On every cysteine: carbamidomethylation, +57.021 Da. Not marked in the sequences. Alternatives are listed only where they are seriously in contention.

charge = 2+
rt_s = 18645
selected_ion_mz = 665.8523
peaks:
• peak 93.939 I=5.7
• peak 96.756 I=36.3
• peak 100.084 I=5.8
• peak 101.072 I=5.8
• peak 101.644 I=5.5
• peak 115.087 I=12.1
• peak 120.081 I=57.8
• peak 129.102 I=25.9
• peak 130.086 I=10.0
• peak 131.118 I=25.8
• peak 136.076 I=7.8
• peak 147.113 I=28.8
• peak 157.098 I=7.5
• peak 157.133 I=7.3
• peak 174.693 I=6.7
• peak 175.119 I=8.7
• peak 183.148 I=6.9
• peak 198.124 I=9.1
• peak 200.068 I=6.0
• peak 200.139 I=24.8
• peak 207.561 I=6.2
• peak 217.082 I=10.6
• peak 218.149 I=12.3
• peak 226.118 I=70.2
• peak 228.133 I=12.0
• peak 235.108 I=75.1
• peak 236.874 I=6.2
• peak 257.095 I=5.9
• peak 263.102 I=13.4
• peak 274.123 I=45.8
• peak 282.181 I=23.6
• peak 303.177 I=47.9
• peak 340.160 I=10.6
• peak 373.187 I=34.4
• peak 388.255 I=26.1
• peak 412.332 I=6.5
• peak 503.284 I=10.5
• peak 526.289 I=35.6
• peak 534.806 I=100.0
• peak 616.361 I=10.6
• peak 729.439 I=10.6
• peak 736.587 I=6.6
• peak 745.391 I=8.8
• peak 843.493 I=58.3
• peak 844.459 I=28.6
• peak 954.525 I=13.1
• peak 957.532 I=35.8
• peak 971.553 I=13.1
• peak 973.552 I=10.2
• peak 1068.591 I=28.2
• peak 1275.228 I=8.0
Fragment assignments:
- 147.113: y1
- 218.149: y2
- 388.255: y4
- 503.284: y5
- 616.361: y6
- 843.493: y8
- 971.553: y9
- 1068.591: y10
- 534.806: y10++
- 263.102: b2
- 129.102: y1-H2O
- 130.086: y1-NH3
- 200.139: y2-H2O
- 954.525: y9-NH3
- 526.289: y10-NH3++
- 235.108: a2
- 198.124: internal PQ-CO
- 226.118: internal PQ
- 228.133: internal NL
- 340.160: internal PQN
- 373.187: internal FPQ
- 101.072: imm(Q)
- 120.081: imm(F)
Match: DFPQNLIDGLAK [very high]
Mods: none
Theoretical neutral mass: 1329.6929 Da
Bond coverage: 8 of 11
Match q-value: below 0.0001
Protein match: Gamma-glutamyltransferase (TRIADDRAFT_59244, B3S594)
Protein positions: 527-538
Stretches of unproven order: D1-F2, N5-L6, G9-L10

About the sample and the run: Material from Trichoplax sp. H2 was analysed. Recorded for this sample: material: whole animals. Proteins were subjected to digestion with trypsin. MS/MS on Q Exactive, fragmentation by HCD.